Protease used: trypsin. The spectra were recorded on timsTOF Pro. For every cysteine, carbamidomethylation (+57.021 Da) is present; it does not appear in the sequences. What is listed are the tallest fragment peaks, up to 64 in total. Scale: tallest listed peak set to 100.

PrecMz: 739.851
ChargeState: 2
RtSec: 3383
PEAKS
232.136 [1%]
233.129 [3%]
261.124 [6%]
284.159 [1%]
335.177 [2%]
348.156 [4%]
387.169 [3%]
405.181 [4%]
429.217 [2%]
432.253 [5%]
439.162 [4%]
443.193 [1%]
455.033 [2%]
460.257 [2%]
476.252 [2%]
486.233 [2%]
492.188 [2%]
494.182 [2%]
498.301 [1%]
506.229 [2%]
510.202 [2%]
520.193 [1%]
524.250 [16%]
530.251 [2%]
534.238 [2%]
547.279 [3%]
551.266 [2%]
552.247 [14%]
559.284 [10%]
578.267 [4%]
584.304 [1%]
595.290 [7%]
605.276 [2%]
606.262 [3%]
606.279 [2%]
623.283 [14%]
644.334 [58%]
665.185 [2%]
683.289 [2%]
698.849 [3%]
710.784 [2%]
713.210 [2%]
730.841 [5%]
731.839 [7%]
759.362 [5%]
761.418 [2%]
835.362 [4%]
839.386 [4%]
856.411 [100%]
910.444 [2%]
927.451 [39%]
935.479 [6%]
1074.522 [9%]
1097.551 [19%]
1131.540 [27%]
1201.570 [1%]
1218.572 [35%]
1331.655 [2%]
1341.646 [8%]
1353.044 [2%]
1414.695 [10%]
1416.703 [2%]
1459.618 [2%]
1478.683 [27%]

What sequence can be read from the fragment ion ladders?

The precursor sits at m/z 739.851 with charge 2+, so the neutral mass is 1477.687 Da.

Series: y; read from: C-terminus; start: water plus a proton (19.018):
y2 232.136: +213.118 = a gap, perhaps G + R, or N + V
y4 432.253: +200.117 = a gap, perhaps L/I + S, or T + V
y5 547.279: +115.026 = D
y6 644.334: +97.055 = P
y7 759.362: +115.028 = D
y8 856.411: +97.049 = P
y9 927.451: +71.040 = A
y10 1074.522: +147.071 = F
y11 1131.540: +57.018 = G
y12 1218.572: +87.032 = S
y13 1331.655: +113.083 = L/I
Subtracting the last y ion from MH+: 147.04 = M(+15.99)

b ladder as read from the N-terminus, with a proton (1.007) as the base:
b2 261.124: +260.117 = a gap, perhaps L/I + M(+15.99), or P + Y
b3 348.156: +87.032 = S
b4 405.181: +57.025 = G
b5 552.247: +147.066 = F
b6 623.283: +71.036 = A
b8 835.362: +212.079 = a gap, perhaps D + P

What the steps support is M(ox)LSGFAPDPD[200.117 Da][213.118 Da]; they leave the rest open. L is written for L/I.

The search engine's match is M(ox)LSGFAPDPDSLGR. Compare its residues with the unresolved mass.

The gap of 200.117 is SL, calculated 200.116.
The gap of 213.118 is GR, calculated 213.123.
Total: 1477.687 Da calculated, 1477.687 Da from the precursor.

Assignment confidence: secure, 99%
Peak annotations:
ion	m/z
y2+	232.136
y4+	432.253
y5+	547.279
y6+	644.334
y7+	759.362
y8+	856.411
y9+	927.451
y10+	1074.522
y11+	1131.540
y12+	1218.572
y13+	1331.655
b2+	261.124
b3+	348.156
b4+	405.181
b5+	552.247
b6+	623.283
b8+	835.362
y5-NH3+	530.251
y8-NH3+	839.386
b3-CH4SO+	284.159
b4-H2O+	387.169
b5-H2O+	534.238
b6-CH4SO+	559.284
b6-H2O+	605.276
a2+	233.129
a5+	524.250
a6+	595.290
p-H2O++	730.841
p+	1478.683